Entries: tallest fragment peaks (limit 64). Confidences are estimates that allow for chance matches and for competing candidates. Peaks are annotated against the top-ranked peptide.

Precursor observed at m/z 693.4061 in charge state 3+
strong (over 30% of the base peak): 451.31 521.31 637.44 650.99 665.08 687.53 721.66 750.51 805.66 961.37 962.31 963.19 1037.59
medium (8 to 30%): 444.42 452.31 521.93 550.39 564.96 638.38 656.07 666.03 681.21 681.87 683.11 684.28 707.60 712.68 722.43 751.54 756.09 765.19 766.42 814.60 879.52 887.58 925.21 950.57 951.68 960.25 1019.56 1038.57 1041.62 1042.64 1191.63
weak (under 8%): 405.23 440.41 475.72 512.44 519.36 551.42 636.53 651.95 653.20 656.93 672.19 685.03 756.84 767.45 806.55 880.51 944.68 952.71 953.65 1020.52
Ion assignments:
451.31: y1 +K(+304.21)
550.39: y2 +V
637.44: y3 +S
750.51: y4 +I
887.58: y5 +H
444.42: y5 2+
944.68: y6 +G
1041.62: y7 +P
521.31: y7 2+
564.96: y8 2+ +S
879.52: b6
950.57: b7 +A
1037.59: b8 +S
519.36: b8 2+
1191.63: b10 +PG
665.08: b11 2+ +H
721.66: b12 2+ +I
765.19: b13 2+ +S
814.60: b14 2+ +V
512.44: y7-H2O 2+
1019.56: b8-H2O
656.07: b11-H2O 2+
756.09: b13-H2O 2+
805.66: b14-H2O 2+
687.53: prec-H2O 3+
452.31: y1 M+1
551.42: y2 M+1
638.38: y3 M+1
751.54: y4 M+1
880.51: b6 M+1
951.68: b7 M+1
1020.52: b8-H2O M+1
1038.57: b8 M+1
1042.64: y7 M+1
Candidate peptides:
  (+304.21)-SSSSLLASPGHISVK(+304.21) | 0.99
Formula: C79[13C]14H158N20[15N]4O28
Calculated mass: 2077.2028 Da
Error: -3.1 ppm
Explained intensity: 67%
Cleavages seen: 9 of 14
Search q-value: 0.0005
From protein: Extended synaptotagmin-2 (ESYT2, A0FGR8)
Residues: 736-750
Protein's organism: Homo sapiens
Precursor neutral mass: 2077.196 Da
Order not fixed by the main ion series: S1-L6

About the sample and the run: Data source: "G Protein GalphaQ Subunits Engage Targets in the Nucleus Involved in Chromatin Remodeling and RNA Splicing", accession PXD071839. The sample derives from Homo sapiens. Sample conditions: strain: HEK293A; material: cells; extract: streptavidin pulldown of biotinylated proteins; multiplexed conditions: Galphaq(Q209L)-TurboID, Galphaq(wild type)-TurboID, TurboID-CaaX control. The protein sample was treated with trypsin for digestion. Acquisition details: instrument Orbitrap Fusion, fragmentation CID. MS2 resolution: low (0.5 m/z tolerance).